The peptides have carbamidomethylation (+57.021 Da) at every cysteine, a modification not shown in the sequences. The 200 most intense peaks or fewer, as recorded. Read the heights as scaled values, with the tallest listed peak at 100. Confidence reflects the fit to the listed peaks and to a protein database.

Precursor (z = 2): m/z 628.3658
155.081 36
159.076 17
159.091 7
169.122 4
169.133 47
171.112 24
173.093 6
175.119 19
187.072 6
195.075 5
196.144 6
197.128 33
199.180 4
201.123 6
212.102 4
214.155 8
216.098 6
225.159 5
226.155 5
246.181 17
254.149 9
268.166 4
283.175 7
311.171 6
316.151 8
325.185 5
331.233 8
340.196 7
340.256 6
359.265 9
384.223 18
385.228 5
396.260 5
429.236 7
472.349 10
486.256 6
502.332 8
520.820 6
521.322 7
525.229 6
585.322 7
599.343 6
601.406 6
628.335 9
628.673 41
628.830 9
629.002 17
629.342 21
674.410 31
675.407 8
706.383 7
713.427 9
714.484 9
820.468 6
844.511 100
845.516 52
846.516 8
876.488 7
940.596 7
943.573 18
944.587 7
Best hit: TGGPVGISDILVK
ID confidence: almost certain
Competing matches: -
Chemical formula: C56H98N14O18
Theoretical neutral mass: 1254.7184 Da
Precursor mass error: -1.0 ppm
Share of listed intensity explained: 41%
Taxon: Pseudomonas aeruginosa
Observed mass: 1254.717 Da
Fragment annotation: 246.181 -> y2, 359.265 -> y3, 472.349 -> y4, 674.410 -> y6, 844.511 -> y8, 943.573 -> y9, 520.820 -> y10++, 159.076 -> b2, 216.098 -> b3, 212.102 -> int. GGP, 254.149 -> int. GPV, 311.171 -> int. GGPV, 316.151 -> int. ISD, 429.236 -> int. ISDI, 521.322 -> y10++ M+1, 675.407 -> y6 M+1, 845.516 -> y8 M+1, 846.516 -> y8 M+2

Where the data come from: Origin (species): Pseudomonas aeruginosa PAO1. Conditions of this sample: material: cells; medium: M9 minimal medium; time: 16 h (mid-log phase). Digestion was done with trypsin. Mass spectrometer: Q Exactive.